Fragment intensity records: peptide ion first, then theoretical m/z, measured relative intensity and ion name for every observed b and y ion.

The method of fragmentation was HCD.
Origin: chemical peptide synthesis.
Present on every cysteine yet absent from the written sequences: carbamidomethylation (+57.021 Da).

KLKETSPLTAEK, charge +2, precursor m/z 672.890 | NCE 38
147.113 -> I=457 (y1)
242.186 -> I=228 (b2)
276.155 -> I=314 (y2)
347.193 -> I=400 (y3)
370.281 -> I=57 (b3)
392.732 -> I=114 (b7²⁺)
448.240 -> I=542 (y4)
499.798 -> I=114 (b9²⁺)
552.301 -> I=200 (y10²⁺)
561.324 -> I=57 (y5)
658.377 -> I=999 (y6)
687.404 -> I=200 (b6)
745.409 -> I=285 (y7)
846.457 -> I=457 (y8)
897.540 -> I=143 (b8)
975.499 -> I=571 (y9)
998.588 -> I=114 (b9)
1069.625 -> I=143 (b10)
1103.594 -> I=485 (y10)
1198.668 -> I=114 (b11)
1216.678 -> I=228 (y11)

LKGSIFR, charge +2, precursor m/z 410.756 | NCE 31
175.119 -> I=70 (y1)
242.186 -> I=30 (b2)
322.187 -> I=20 (y2)
354.214 -> I=180 (y6²⁺)
435.271 -> I=20 (y3)
522.303 -> I=60 (y4)
579.325 -> I=999 (y5)
707.420 -> I=120 (y6)

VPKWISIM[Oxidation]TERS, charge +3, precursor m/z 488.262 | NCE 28
106.050 -> I=20 (y1)
197.128 -> I=80 (b2)
246.624 -> I=20 (y4²⁺)
262.151 -> I=50 (y2)
320.142 -> I=190 (y5²⁺)
325.223 -> I=20 (b3)
356.213 -> I=40 (b6²⁺)
376.684 -> I=170 (y6²⁺)
391.194 -> I=130 (y3)
412.755 -> I=20 (b7²⁺)
420.200 -> I=60 (y7²⁺)
486.273 -> I=30 (b8²⁺)
492.241 -> I=639 (y4)
511.303 -> I=60 (b4)
569.782 -> I=20 (y9²⁺)
624.387 -> I=80 (b5)
633.829 -> I=290 (y10²⁺)
639.277 -> I=759 (y5)
679.368 -> I=30 (b11²⁺)
682.356 -> I=999 (y11²⁺)
711.419 -> I=220 (b6)
752.361 -> I=110 (y6)
824.503 -> I=60 (b7)
839.393 -> I=140 (y7)
952.477 -> I=80 (y8)
1138.556 -> I=130 (y9)

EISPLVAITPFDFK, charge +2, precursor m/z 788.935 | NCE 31
147.113 -> I=40 (y1)
243.134 -> I=150 (b2)
294.181 -> I=160 (y2)
330.166 -> I=80 (b3)
409.208 -> I=220 (y3)
427.219 -> I=30 (b4)
540.303 -> I=60 (b5)
556.277 -> I=30 (y4)
624.355 -> I=240 (y11²⁺)
639.371 -> I=60 (b6)
653.329 -> I=699 (y5)
667.871 -> I=50 (y12²⁺)
710.408 -> I=40 (b7)
754.377 -> I=490 (y6)
823.492 -> I=10 (b8)
867.461 -> I=380 (y7)
938.498 -> I=999 (y8)
1037.567 -> I=529 (y9)
1150.651 -> I=100 (y10)
1247.703 -> I=240 (y11)
1334.735 -> I=120 (y12)

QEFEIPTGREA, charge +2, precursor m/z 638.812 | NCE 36
258.108 -> I=100 (b2)
315.664 -> I=40 (y6²⁺)
405.177 -> I=50 (b3)
432.220 -> I=30 (y4)
533.268 -> I=50 (y5)
534.219 -> I=30 (b4)
594.288 -> I=20 (b10²⁺)
630.321 -> I=999 (y6)
743.405 -> I=210 (y7)
872.447 -> I=130 (y8)
1019.516 -> I=270 (y9)
1148.558 -> I=30 (y10)

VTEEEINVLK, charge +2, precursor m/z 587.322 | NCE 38
147.113 -> I=559 (y1)
201.123 -> I=779 (b2)
260.197 -> I=799 (y2)
330.166 -> I=30 (b3)
359.265 -> I=440 (y3)
459.209 -> I=40 (b4)
473.308 -> I=999 (y4)
586.392 -> I=599 (y5)
588.251 -> I=40 (b5)
701.335 -> I=10 (b6)
715.435 -> I=480 (y6)
815.378 -> I=160 (b7)
844.477 -> I=859 (y7)
973.520 -> I=589 (y8)
1074.568 -> I=380 (y9)

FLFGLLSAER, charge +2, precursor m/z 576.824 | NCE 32
175.119 -> I=60 (y1)
261.160 -> I=300 (b2)
304.162 -> I=10 (y2)
375.199 -> I=40 (y3)
408.228 -> I=10 (b3)
446.748 -> I=20 (y8²⁺)
462.231 -> I=240 (y4)
465.250 -> I=30 (b4)
575.315 -> I=320 (y5)
688.399 -> I=120 (y6)
745.420 -> I=529 (y7)
892.489 -> I=999 (y8)
1005.573 -> I=50 (y9)

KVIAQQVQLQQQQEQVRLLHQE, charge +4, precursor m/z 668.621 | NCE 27
148.060 -> I=189 (y1)
228.171 -> I=54 (b2)
270.679 -> I=162 (b5²⁺)
276.119 -> I=162 (y2)
334.708 -> I=351 (b6²⁺)
341.255 -> I=378 (b3)
384.242 -> I=243 (b7²⁺)
412.292 -> I=189 (b4)
413.178 -> I=351 (y3)
427.230 -> I=81 (y10³⁺)
448.272 -> I=243 (b8²⁺)
504.814 -> I=108 (b9²⁺)
511.791 -> I=27 (y8²⁺)
512.602 -> I=108 (y12³⁺)
526.262 -> I=81 (y4)
540.350 -> I=324 (b5)
555.289 -> I=216 (y13³⁺)
576.312 -> I=189 (y9²⁺)
592.983 -> I=81 (y14³⁺)
632.872 -> I=81 (b11²⁺)
635.669 -> I=27 (y15³⁺)
639.346 -> I=81 (y5)
640.341 -> I=459 (y10²⁺)
668.692 -> I=999 (y16³⁺)
704.371 -> I=513 (y11²⁺)
767.477 -> I=540 (b7)
768.400 -> I=945 (y12²⁺)
795.447 -> I=135 (y6)
832.429 -> I=837 (y13²⁺)
888.971 -> I=945 (y14²⁺)
889.481 -> I=810 (b15²⁺)
895.536 -> I=432 (b8)
953.000 -> I=513 (y15²⁺)
1002.535 -> I=135 (y16²⁺)
1008.620 -> I=135 (b9)
1022.574 -> I=54 (y8)

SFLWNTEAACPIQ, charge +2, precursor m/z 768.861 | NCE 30
147.076 -> I=999 (y1)
235.108 -> I=290 (b2)
260.160 -> I=200 (y2)
348.192 -> I=220 (b3)
357.213 -> I=969 (y3)
517.244 -> I=350 (y4)
534.271 -> I=60 (b4)
588.281 -> I=30 (y5)
648.314 -> I=50 (b5)
659.318 -> I=30 (y6)
749.362 -> I=40 (b6)
788.361 -> I=20 (y7)
878.404 -> I=50 (b7)
889.408 -> I=30 (y8)
949.441 -> I=70 (b8)
1003.451 -> I=100 (y9)
1020.479 -> I=70 (b9)
1180.509 -> I=50 (b10)

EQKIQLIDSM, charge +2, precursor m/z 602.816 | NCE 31
150.058 -> I=819 (y1)
237.090 -> I=999 (y2)
258.108 -> I=110 (b2)
352.117 -> I=230 (y3)
386.203 -> I=70 (b3)
499.287 -> I=180 (b4)
627.346 -> I=140 (b5)
740.430 -> I=200 (b6)
853.514 -> I=170 (b7)
947.523 -> I=130 (y8)
968.541 -> I=150 (b8)

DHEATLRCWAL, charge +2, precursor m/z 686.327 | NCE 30
132.102 -> I=80 (y1)
203.139 -> I=60 (y2)
253.093 -> I=999 (b2)
382.136 -> I=430 (b3)
453.173 -> I=120 (b4)
492.222 -> I=160 (b8²⁺)
554.221 -> I=60 (b5)
585.261 -> I=200 (b9²⁺)
620.780 -> I=440 (b10²⁺)
628.814 -> I=170 (y10²⁺)
705.350 -> I=70 (y5)
818.434 -> I=110 (y6)
823.406 -> I=60 (b7)
919.482 -> I=250 (y7)
983.436 -> I=40 (b8)
990.519 -> I=509 (y8)
1119.562 -> I=609 (y9)

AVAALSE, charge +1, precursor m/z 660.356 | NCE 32
148.060 -> I=60 (y1)
171.113 -> I=250 (b2)
235.092 -> I=370 (y2)
242.150 -> I=999 (b3)
313.187 -> I=909 (b4)
348.177 -> I=110 (y3)
419.214 -> I=30 (y4)
426.271 -> I=130 (b5)
490.251 -> I=20 (y5)
513.303 -> I=30 (b6)

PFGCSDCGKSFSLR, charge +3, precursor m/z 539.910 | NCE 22
245.128 -> I=272 (b2)
477.745 -> I=182 (y8²⁺)
687.300 -> I=999 (y12²⁺)
760.835 -> I=545 (y13²⁺)

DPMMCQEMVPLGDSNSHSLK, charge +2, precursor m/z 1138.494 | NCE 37
147.113 -> I=50 (y1)
213.087 -> I=370 (b2)
344.127 -> I=879 (b3)
347.229 -> I=160 (y3)
475.168 -> I=260 (b4)
484.288 -> I=300 (y4)
571.320 -> I=180 (y5)
635.199 -> I=200 (b5)
685.363 -> I=90 (y6)
763.257 -> I=110 (b6)
772.395 -> I=340 (y7)
887.422 -> I=90 (y8)
892.300 -> I=330 (b7)
944.443 -> I=230 (y9)
1023.340 -> I=90 (b8)
1057.527 -> I=50 (y10)
1154.580 -> I=999 (y11)
1253.648 -> I=120 (y12)